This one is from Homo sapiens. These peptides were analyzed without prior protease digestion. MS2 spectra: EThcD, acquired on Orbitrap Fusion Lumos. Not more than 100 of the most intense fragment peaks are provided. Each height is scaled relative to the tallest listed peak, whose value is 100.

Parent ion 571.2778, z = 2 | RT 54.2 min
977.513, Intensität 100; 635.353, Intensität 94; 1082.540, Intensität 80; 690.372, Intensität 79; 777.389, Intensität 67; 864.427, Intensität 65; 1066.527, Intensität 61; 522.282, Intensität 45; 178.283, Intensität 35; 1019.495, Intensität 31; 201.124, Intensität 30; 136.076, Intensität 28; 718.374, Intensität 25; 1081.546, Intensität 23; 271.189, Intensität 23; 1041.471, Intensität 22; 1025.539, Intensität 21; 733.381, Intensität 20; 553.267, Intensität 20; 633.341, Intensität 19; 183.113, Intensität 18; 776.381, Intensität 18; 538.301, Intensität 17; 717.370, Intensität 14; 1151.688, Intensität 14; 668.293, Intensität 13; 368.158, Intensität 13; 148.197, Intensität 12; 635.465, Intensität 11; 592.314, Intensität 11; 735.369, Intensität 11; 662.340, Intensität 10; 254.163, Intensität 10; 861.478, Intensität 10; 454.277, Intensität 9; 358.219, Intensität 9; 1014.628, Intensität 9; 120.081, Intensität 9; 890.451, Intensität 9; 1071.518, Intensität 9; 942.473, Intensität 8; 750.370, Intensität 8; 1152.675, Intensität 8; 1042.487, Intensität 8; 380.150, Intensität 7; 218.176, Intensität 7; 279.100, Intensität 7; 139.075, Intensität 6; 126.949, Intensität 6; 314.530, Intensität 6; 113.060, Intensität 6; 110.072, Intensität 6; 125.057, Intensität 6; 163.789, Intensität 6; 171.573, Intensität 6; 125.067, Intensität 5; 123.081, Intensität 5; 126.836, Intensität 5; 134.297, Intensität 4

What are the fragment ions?
y4 at 538.301; y5 +P at 635.353; z4 at 522.282; c6 at 777.389; c7 +S at 864.427; c8 +L at 977.513; z6+H at 735.369; b8-H2O at 942.473; c6-H at 776.381; a2 at 201.124; int PRSL at 454.277; Imm-Y at 136.076

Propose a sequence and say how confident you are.
EVYDPRSLY
Conf.: confident, 99%

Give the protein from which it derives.
PSME3-interacting protein (PSME3IP1, Q9GZU8), residues 47 to 55.

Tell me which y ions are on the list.
y4 and y5.

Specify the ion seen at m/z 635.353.
That peak, m/z 635.353, is y5: the last 5 residues (PRSLY), charge 1+.

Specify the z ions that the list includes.
z4.